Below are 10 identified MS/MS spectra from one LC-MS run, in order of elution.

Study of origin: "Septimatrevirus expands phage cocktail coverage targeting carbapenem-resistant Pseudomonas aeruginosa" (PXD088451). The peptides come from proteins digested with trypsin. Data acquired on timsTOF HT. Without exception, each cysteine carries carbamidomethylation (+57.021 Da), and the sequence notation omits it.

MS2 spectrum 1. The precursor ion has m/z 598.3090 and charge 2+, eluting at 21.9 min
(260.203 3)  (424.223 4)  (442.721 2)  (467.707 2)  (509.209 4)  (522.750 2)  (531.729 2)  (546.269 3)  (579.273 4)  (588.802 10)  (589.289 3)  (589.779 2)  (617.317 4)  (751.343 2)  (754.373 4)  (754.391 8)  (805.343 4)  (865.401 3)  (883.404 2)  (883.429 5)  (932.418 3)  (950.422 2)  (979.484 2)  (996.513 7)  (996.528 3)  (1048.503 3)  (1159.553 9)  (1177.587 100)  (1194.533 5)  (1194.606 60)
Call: QALEHNEQVK - confident
Explained intensity: 16%
Bonds covered: 5 of 9
Peak annotations: 424.223 [b4-H2O]; 617.317 [y5]; 754.391 [y6]; 805.343 [b7-NH3]; 865.401 [y7-H2O]; 883.429 [y7]; 932.418 [b8-H2O]; 950.422 [b8]; 979.484 [y8-NH3]; 996.513 [y8]

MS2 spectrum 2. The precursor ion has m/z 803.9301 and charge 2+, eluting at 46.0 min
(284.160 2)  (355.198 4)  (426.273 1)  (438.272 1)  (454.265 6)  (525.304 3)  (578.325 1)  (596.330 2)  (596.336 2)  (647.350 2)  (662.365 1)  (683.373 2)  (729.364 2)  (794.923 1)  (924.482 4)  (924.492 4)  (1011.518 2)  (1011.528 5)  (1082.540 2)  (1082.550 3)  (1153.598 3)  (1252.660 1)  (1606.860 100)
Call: SPVAVAASPVSHESIR - fairly confident
Explained intensity: 90%
Bonds covered: 6 of 15
Peak annotations: 284.160 [b3]; 355.198 [b4]; 426.273 [a5]; 438.272 [PVAVA internal]; 454.265 [b5]; 525.304 [b6]; 578.325 [b7-H2O]; 596.336 [b7]; 662.365 [y13^2]; 683.373 [b8]; 794.923 [prec-H2O^2]; 924.492 [y8]; 1011.518 [y9]; 1082.550 [y10]; 1153.598 [y11]; 1252.660 [y12]; 1606.860 [prec]

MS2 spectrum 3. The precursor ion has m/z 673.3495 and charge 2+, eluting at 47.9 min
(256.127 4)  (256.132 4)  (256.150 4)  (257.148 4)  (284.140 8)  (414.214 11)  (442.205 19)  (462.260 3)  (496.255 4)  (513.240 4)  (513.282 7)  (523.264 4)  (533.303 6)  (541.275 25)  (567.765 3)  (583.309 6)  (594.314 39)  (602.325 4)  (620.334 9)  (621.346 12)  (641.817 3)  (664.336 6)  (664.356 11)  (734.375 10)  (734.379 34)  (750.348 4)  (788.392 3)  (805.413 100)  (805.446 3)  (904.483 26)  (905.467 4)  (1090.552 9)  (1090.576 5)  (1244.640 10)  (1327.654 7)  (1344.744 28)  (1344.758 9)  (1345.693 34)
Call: TGPWVANSASTVR - confident
Explained intensity: 67%
Bonds covered: 9 of 12
Peak annotations: 256.127 [b3]; 284.140 [PW internal]; 414.214 [a4]; 442.205 [b4]; 462.260 [y4]; 513.282 [a5]; 523.264 [b5-H2O]; 533.303 [y5]; 541.275 [b5]; 594.314 [y11^2]; 602.325 [y6-H2O]; 620.334 [y6]; 664.336 [prec-H2O^2]; 734.379 [y7]; 788.392 [y8-NH3]; 805.413 [y8]; 904.483 [y9]; 1090.552 [y10]; 1244.640 [y12]

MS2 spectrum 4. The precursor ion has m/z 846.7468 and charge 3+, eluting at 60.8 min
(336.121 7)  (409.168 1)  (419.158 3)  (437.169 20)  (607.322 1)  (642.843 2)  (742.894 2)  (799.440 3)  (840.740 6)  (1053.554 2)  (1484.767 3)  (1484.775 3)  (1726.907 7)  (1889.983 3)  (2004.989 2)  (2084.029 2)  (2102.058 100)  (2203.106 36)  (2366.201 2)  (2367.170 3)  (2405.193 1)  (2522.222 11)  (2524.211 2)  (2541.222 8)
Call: DGYTPDYEISLASNNPQAKAVER - fairly confident
Explained intensity: 87%
Bonds covered: 10 of 22
Peak annotations: 336.121 [b3]; 419.158 [b4-H2O]; 437.169 [b4]; 607.322 [y11^2]; 642.843 [y12^2]; 742.894 [y14^2]; 799.440 [y15^2]; 840.740 [prec-H2O^3]; 1484.775 [y14]; 1726.907 [y16]; 1889.983 [y17]; 2004.989 [y18]; 2084.029 [y19-H2O]; 2102.058 [y19]; 2203.106 [y20]; 2366.201 [y21]; 2405.193 [y22-H2O]

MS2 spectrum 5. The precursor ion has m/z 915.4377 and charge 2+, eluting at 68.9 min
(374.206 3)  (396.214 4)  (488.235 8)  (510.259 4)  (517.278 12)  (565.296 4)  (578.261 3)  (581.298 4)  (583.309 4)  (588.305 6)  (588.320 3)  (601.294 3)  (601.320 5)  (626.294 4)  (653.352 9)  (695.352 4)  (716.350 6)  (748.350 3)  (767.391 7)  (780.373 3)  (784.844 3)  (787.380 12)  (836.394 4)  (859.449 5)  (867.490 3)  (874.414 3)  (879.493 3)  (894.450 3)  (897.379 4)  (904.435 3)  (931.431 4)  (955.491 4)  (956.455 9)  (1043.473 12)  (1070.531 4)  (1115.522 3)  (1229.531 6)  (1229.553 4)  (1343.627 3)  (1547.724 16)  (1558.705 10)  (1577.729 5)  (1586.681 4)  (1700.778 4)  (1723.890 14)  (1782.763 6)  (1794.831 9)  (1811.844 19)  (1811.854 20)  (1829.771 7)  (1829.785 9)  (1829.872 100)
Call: GTITDLDASGGFNADFTK - confident
Explained intensity: 22%
Bonds covered: 10 of 17
Peak annotations: 488.235 [b5]; 510.259 [y4]; 581.298 [y5]; 583.309 [b6-H2O]; 601.320 [b6]; 716.350 [b7]; 787.380 [b8]; 836.394 [y16^2]; 874.414 [b9]; 931.431 [b10]; 956.455 [y9]; 1043.473 [y10]; 1229.553 [y12]; 1558.705 [y15]

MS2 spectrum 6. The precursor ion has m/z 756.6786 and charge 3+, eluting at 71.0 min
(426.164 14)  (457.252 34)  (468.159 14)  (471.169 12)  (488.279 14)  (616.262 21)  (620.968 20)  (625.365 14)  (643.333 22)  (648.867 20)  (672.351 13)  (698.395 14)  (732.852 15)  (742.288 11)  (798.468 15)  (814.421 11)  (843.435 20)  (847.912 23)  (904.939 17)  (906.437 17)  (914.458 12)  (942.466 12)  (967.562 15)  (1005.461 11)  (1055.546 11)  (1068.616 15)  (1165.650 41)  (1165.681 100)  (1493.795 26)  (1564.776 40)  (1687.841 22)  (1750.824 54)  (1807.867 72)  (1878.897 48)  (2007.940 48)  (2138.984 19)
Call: EMEAGGETYSDAIAM[Oxidation]AHDLIK - fairly confident
Explained intensity: 37%
Bonds covered: 8 of 20
Peak annotations: 471.169 [M[Oxidation]AHD internal]; 625.365 [y5]; 843.435 [y7]; 1564.776 [y14]; 1750.824 [y16]; 1807.867 [y17]; 1878.897 [y18]; 2007.940 [y19]; 2138.984 [y20]

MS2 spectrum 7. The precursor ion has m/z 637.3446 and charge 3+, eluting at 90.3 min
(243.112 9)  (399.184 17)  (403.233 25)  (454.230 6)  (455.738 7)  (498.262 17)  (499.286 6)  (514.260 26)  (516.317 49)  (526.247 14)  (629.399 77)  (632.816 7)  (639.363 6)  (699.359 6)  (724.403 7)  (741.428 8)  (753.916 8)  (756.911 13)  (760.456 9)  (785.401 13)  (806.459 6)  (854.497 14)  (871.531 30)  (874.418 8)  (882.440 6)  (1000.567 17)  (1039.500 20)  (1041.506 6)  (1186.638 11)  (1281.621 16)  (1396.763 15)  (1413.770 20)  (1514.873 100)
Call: SALNQPLDAEIELLEVR - fairly confident
Explained intensity: 56%
Bonds covered: 7 of 16
Peak annotations: 403.233 [y3]; 454.230 [QPLD internal]; 499.286 [y4-NH3]; 514.260 [b5]; 516.317 [y4]; 629.399 [y5]; 724.403 [b7]; 741.428 [y6-NH3]; 753.916 [y13-H2O^2]; 854.497 [y7-NH3]; 871.531 [y7]; 1000.567 [y8]; 1039.500 [b10]; 1186.638 [y10]; 1281.621 [b12]; 1396.763 [y12]

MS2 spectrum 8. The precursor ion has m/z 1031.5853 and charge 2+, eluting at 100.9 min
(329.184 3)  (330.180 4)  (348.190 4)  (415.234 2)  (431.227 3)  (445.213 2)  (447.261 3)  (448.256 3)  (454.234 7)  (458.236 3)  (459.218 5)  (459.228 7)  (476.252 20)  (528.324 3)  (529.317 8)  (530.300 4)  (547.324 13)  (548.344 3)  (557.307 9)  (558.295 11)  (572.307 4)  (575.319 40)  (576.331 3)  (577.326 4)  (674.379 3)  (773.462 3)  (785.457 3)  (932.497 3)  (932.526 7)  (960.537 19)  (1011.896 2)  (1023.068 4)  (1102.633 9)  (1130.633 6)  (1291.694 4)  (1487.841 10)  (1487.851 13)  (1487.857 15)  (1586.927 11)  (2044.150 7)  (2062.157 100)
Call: QSLFVPLFGIPAATVTATTK - fairly confident
Explained intensity: 76%
Bonds covered: 6 of 19
Peak annotations: 329.184 [b3]; 330.180 [SLF-H2O internal]; 348.190 [SLF internal]; 415.234 [PLFG internal]; 447.261 [SLFV internal]; 448.256 [a4]; 458.236 [b4-H2O]; 459.228 [b4-NH3]; 476.252 [b4]; 547.324 [a5]; 557.307 [b5-H2O]; 558.295 [b5-NH3]; 575.319 [b5]; 785.457 [b7]; 932.526 [b8]; 960.537 [y10]; 1023.068 [prec-NH3^2]; 1102.633 [b10]; 1130.633 [y12]; 1487.851 [y15]; 1586.927 [y16]; 2062.157 [prec]

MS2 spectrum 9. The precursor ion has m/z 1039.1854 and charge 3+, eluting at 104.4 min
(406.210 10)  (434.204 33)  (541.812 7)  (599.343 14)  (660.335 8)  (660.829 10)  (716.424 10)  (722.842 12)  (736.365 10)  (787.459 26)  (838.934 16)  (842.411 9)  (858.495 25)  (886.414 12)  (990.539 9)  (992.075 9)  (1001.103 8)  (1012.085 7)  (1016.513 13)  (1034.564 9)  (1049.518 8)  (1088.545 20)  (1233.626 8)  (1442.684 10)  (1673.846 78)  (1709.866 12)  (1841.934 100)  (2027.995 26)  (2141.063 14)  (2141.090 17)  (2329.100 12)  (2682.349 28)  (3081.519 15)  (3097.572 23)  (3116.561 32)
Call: YNGVPAMEILGEPAPGLSSGDAMAAVEEIVK - fairly confident
Explained intensity: 65%
Bonds covered: 10 of 30
Peak annotations: 406.210 [a4]; 434.204 [b4]; 599.343 [y5-H2O]; 660.335 [y13^2]; 716.424 [y6]; 787.459 [y7]; 858.495 [y8]; 1088.545 [b10]; 1442.684 [b14]; 1673.846 [y17]; 1709.866 [b17]; 1841.934 [y19]; 2027.995 [y21]; 2141.090 [y22]; 2329.100 [b24]; 2682.349 [y27]

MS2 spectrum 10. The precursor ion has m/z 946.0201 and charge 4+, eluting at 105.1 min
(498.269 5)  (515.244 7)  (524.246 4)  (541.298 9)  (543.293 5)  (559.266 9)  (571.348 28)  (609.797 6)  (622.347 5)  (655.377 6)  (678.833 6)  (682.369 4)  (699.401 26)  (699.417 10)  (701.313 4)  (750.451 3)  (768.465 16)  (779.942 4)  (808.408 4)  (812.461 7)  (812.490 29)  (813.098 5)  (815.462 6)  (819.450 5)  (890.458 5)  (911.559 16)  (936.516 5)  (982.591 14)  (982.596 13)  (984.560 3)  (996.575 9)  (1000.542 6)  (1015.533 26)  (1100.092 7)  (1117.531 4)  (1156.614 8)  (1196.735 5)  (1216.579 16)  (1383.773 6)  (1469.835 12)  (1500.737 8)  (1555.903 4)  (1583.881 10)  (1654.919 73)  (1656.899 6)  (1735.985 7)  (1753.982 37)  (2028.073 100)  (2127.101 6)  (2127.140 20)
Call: SAIAQALLDLFLNVNAVPASSTGEAMTLAVLQPVLDK - fairly confident
Explained intensity: 66%
Bonds covered: 13 of 36
Peak annotations: 571.348 [y5]; 655.377 [b7]; 682.369 [y6-NH3]; 699.401 [y6]; 750.451 [b8-H2O]; 768.465 [b8]; 812.490 [y7]; 911.559 [y8]; 982.591 [y9]; 996.575 [b10]; 1156.614 [y23^2]; 1196.735 [y11]; 1469.835 [b14]; 1583.881 [b15]; 1654.919 [b16]; 1735.985 [b17-H2O]; 1753.982 [b17]; 2028.073 [y20]; 2127.140 [y21]